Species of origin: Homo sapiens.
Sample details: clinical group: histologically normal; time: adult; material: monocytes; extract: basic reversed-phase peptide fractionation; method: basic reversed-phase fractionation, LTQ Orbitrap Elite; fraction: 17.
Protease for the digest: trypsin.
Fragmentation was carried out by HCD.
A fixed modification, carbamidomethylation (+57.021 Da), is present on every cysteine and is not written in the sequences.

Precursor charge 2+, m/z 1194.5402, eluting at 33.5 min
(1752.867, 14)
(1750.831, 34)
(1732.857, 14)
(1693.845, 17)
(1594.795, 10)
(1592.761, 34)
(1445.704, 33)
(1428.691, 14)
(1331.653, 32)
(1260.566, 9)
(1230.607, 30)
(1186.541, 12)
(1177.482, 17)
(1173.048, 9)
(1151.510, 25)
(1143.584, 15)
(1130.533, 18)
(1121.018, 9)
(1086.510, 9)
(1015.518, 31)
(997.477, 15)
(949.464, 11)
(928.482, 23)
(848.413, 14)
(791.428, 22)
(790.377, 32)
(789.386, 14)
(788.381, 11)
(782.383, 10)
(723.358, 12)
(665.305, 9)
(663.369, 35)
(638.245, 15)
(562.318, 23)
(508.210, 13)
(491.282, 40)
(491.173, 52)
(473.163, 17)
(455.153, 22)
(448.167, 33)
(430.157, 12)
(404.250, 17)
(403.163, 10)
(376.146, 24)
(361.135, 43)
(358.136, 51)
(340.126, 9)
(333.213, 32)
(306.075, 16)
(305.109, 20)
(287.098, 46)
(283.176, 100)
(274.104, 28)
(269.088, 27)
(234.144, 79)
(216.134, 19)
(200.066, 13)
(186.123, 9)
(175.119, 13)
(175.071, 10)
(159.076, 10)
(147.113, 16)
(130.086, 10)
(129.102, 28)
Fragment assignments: {"129.102": "y1-H2O+", "130.086": "y1-NH3+", "147.113": "y1+", "159.076": "internal SA", "175.071": "internal SS", "200.066": "b2-H2O+", "216.134": "y2-H2O+", "234.144": "y2+", "274.104": "internal SAD", "287.098": "b3-H2O+", "305.109": "b3+", "333.213": "y3+", "358.136": "b4-H2O+", "361.135": "internal SSAD", "376.146": "b4+", "404.250": "y4+", "473.163": "b5-H2O+", "491.173": "b5+", "491.282": "y5+", "562.318": "y6+", "638.245": "b6+", "663.369": "y7+", "723.358": "y14++", "788.381": "y15-NH3++", "791.428": "y8+", "928.482": "y9+", "949.464": "y18++", "1015.518": "y10+", "1121.018": "y22-NH3++", "1143.584": "y11+", "1230.607": "y12+", "1331.653": "y13+", "1445.704": "y14+", "1592.761": "y15+", "1750.831": "y17+"}
Candidates:
1) [Carbamyl]-SSSADFGTFNTSQSHQTASAVSK (prob. 99%)
Molecular formula: C98H150N30O40
Backbone bonds with an ion: 19 of 22
Source protein: Arf-GAP domain and FG repeat-containing protein 1 (AGFG1, P52594)
Location: 291-313
Species: Homo sapiens
Residues the ladder does not order: S1-S3, G7-T8